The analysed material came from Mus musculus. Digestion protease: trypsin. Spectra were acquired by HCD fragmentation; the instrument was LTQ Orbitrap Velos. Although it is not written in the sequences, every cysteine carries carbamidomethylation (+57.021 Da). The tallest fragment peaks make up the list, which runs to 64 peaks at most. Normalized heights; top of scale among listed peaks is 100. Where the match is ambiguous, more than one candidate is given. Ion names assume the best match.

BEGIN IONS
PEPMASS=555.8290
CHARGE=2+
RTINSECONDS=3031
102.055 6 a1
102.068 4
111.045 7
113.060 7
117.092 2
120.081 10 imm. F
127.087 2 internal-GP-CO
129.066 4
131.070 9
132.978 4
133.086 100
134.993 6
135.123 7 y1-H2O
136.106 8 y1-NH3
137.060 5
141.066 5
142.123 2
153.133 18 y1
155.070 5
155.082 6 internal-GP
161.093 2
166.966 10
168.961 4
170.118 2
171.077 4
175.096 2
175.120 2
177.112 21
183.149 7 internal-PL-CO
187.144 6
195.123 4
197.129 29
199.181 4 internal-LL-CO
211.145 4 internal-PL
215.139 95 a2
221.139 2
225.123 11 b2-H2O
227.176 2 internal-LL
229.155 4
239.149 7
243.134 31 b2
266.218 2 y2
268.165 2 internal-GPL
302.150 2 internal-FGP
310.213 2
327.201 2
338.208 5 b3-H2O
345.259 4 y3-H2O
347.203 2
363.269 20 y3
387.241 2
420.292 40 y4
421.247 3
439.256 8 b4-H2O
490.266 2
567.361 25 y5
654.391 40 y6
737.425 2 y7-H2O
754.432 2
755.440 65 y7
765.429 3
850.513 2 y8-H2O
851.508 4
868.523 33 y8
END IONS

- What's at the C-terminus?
  That is lysine (K).

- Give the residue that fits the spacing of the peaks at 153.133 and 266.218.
  The two peaks differ by 113.085; this matches leucine or isoleucine (L/I), residue mass 113.084.

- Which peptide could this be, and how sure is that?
  ELLTSFGPLK[Label:13C(6)]
Certainty: very strong, 99%
Runners-up: none

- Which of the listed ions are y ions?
  y1, y2, y3, y4, y5, y6, y7 and y8.